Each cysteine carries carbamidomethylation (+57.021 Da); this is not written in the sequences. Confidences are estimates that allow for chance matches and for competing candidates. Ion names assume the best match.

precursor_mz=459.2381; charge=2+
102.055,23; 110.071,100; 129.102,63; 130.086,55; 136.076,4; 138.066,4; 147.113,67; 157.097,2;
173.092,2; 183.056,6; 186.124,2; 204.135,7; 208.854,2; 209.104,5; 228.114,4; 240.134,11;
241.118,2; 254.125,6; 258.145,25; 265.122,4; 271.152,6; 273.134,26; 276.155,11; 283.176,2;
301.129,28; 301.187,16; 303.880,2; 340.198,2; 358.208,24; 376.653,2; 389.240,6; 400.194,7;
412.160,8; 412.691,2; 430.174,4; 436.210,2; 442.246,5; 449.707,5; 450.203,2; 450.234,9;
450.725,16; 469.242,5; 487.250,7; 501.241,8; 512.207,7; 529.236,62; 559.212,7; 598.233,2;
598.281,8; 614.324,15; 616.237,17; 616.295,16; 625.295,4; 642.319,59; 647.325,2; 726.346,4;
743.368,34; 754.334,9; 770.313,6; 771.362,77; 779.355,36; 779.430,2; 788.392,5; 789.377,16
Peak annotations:
- E immonium, 102.055
- y1-H2O, 129.102
- y1-NH3, 130.086
- y1, 147.113
- b2-NH3, 254.125
- y2-H2O, 258.145
- b4^2, 265.122
- b2, 271.152
- y2, 276.155
- y3, 389.240
- b3, 400.194
- parent-H2O^2, 450.234
- parent-NH3^2, 450.725
- a4, 501.241
- b4-NH3, 512.207
- b4, 529.236
- a5, 614.324
- b5-NH3, 625.295
- b5, 642.319
- y5, 647.325
- a6, 743.368
- b6-NH3, 754.334
- b6, 771.362
Likeliest peptide: NREELEK [99%]
Modifications: none | Theoretical neutral mass: 916.4614 Da | Mass error: +0.3 ppm | Intensity explained: 58% | Bond coverage: 5 of 6 | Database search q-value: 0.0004 | Source protein: Indolethylamine N-methyltransferase (INMT, O95050) | Position in protein: 90-96 | Neutral mass: 916.462 Da | Stretches of unproven order: N1-R2

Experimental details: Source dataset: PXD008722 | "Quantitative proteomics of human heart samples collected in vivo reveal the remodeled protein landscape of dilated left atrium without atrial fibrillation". The sample comes from Homo sapiens. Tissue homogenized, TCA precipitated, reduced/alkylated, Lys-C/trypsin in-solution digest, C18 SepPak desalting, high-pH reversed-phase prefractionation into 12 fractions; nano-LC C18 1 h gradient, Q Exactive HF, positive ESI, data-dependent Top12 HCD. Sample details: material: right atrium biopsy; clinical group: mitral valve regurgitation; fraction: 5. Proteins were digested with trypsin. Fragment ions were generated by HCD.